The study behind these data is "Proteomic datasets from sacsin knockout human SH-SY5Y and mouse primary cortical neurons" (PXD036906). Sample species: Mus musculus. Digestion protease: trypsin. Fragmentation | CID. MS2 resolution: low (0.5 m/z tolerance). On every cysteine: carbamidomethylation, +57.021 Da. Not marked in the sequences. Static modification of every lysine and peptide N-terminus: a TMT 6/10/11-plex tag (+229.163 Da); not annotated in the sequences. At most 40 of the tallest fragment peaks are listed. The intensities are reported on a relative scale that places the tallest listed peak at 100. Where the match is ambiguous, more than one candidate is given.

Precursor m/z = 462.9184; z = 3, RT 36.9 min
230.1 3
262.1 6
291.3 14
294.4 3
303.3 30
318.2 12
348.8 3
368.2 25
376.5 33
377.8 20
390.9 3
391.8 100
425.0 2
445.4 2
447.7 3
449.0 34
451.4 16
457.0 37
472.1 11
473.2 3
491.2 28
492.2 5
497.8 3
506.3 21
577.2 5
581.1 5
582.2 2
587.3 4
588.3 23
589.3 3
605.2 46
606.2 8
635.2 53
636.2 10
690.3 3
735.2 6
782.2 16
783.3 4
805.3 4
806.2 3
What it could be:
#1 GGQYFNDK 0.99
Elemental formula: C57[13C]8H97N13[15N]2O18
Monoisotopic mass: 1385.7345 Da
Error: -0.8 ppm
Measured neutral mass: 1385.733 Da
Interpreted peaks:
230.1 3 ?
262.1 6 ?
291.3 14 ?
294.4 3 ?
303.3 30 y3++
318.2 12 b4++
348.8 3 ?
368.2 25 ?
376.5 33 y4++
377.8 20 ?
390.9 3 ?
391.8 100 b5++
425.0 2 ?
445.4 2 ?
447.7 3 ?
449.0 34 b6++
451.4 16 ?
457.0 37 parent-H2O+++
472.1 11 b3+
473.2 3 ?
491.2 28 y2+
492.2 5 y2+ 13C
497.8 3 ?
506.3 21 b7++
577.2 5 ?
581.1 5 ?
582.2 2 ?
587.3 4 y3-H2O+
588.3 23 y3-NH3+
589.3 3 y3-NH3+ 13C
605.2 46 y3+
606.2 8 y3+ 13C
635.2 53 b4+
636.2 10 b4+ 13C
690.3 3 ?
735.2 6 ?
782.2 16 b5+
783.3 4 b5+ 13C
805.3 4 ?
806.2 3 ?